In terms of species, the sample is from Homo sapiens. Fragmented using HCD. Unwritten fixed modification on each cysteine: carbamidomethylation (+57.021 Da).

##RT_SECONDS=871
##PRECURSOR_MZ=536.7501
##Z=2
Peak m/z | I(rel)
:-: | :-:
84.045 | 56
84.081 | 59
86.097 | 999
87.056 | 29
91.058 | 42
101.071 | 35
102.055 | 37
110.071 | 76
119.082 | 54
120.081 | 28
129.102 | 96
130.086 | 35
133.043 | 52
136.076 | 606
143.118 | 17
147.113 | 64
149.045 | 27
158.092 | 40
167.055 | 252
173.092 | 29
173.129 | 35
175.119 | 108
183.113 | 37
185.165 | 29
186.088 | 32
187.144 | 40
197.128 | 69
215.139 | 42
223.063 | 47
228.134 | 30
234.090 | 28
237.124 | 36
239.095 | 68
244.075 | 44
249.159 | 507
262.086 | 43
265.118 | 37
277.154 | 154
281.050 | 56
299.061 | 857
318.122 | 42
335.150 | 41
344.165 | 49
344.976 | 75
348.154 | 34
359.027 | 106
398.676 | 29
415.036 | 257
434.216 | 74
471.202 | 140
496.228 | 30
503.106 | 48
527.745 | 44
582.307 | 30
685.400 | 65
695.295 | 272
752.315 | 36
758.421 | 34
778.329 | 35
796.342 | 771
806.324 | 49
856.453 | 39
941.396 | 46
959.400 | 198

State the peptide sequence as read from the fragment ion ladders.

Precursor: m/z 536.7501; charge: 2+; neutral mass: 1071.486 Da.

Here is the y series, read from the C-terminus and starting from water plus a proton (19.018):
y1 175.119: +156.101 = R
y2 335.150: +160.031 = C(+57.02)
y3 434.216: +99.066 = V
y5 695.295: +261.079 = tentatively C(+57.02) + T, or M(+15.99) + N, order unknown
y6 796.342: +101.047 = T
y7 959.400: +163.058 = Y
Step from the final y ion to the whole peptide (MH+): 113.09 = L/I

What the steps support is LYT{261.079}VCR; they leave the rest open. L stands for leucine or isoleucine, which have the same mass.

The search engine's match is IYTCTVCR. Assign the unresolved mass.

Gap 261.079 -> C[Carbamidomethyl]T (261.078)
The whole peptide comes to 1071.484 Da, against 1071.486 measured.

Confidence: very strong, 99%
Assigned peaks: y1 175.119 | y2 335.150 | y3 434.216 | y5 695.295 | y5^2 348.154 | y6 796.342 | y6^2 398.676 | y7 959.400 | b2 277.154 | y1-NH3 158.092 | y2-NH3 318.122 | y6-H2O 778.329 | y7-H2O 941.396 | y7-H2O^2 471.202 | a2 249.159 | p-H2O^2 527.745 | int. TC-CO 234.090 | int. YT-CO 237.124 | int. TC-H2O 244.075 | int. TC 262.086 | int. YT 265.118 | immonium L/I 86.097 | immonium C(cam) 133.043 | immonium Y 136.076